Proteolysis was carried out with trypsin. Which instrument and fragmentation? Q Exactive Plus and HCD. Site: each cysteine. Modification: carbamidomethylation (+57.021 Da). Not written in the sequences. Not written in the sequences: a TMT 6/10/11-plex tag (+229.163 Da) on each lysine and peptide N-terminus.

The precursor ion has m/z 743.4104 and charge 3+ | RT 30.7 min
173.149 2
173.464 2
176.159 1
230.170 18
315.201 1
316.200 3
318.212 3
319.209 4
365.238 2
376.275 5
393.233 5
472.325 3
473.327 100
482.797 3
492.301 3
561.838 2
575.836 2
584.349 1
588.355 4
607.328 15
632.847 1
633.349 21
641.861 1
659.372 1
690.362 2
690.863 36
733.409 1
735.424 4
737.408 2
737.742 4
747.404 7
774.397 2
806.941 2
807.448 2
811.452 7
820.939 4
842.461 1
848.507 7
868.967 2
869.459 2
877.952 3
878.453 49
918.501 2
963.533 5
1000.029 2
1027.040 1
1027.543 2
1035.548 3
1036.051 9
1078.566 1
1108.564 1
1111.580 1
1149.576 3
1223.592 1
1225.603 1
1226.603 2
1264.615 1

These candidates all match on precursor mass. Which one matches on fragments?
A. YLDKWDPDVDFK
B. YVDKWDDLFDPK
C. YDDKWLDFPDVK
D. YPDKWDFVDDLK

Choice B (YVDKWDDLFDPK). Matched b and y ions: 3 for A, 20 for B, 3 for C and 3 for D.

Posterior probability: 99%
Fragment assignments: tag ion (230.170), a1 (365.238), y1 (376.275), b1 (393.233), y2 (473.327), b4^2+ (482.797), b2 (492.301), b5^2+ (575.836), y3 (588.355), b3 (607.328), b6^2+ (633.349), int. DKW (659.372), b7^2+ (690.863), y4 (735.424), parent-H2O^3+ (737.408), parent-NH3^3+ (737.742), b8^2+ (747.404), int. DKWD (774.397), y9^2+ (811.452), b9^2+ (820.939), y5 (848.507), y10^2+ (868.967), b10^2+ (878.453), y11^2+ (918.501), y6 (963.533), y7 (1078.566)